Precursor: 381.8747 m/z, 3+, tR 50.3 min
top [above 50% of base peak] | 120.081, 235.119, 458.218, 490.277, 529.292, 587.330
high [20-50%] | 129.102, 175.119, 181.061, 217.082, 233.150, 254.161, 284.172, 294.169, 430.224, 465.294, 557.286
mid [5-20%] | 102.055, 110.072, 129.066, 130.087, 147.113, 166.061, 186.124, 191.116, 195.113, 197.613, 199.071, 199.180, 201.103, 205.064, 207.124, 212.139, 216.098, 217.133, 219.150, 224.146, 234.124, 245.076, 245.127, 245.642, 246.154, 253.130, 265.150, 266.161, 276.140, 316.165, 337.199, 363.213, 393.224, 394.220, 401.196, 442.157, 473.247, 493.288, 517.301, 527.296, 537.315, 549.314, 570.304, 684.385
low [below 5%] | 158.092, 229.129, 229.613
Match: RPM[Oxidation]GVPPFAR - likely, 75%; alternatively RP[Oxidation]MGVPPFAR - long shot, 20%
Positional isomers that this scan does not fully resolve.
Peak assignments (first sequence): y(4) 490.277 | y(5) 587.330 | imm(F) 120.081 | b(4) 458.218 | a(5) 529.292 | b(2) 254.161 | b(5) 557.286 | y(1) 175.119 | y(5)^2 294.169 | a(4) 430.224 | b(3) 401.196 | b(3)^2 201.103 | b(4)-64 394.220 | y(3) 393.224 | y(4)^2 245.642 | b(5)-64 493.288 | y(4)-17 473.247 | internal M[Oxidation]G 205.064 | internal PF-28 217.133 | internal PF 245.127 | y(5)-17 570.304 | b(3)-64 337.199 | internal PP 195.113 | internal PFA 316.165 | y(2) 246.154 | b(4)^2 229.613 | y(1)-17 158.092 | y(2)-17 229.129

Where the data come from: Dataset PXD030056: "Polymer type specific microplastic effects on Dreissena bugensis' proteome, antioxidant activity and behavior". Taxon: Dreissena rostriformis bugensis. Experimental condition: material: digestive gland. Protein cleavage by trypsin. Note that the instrument was Q Exactive HF-X.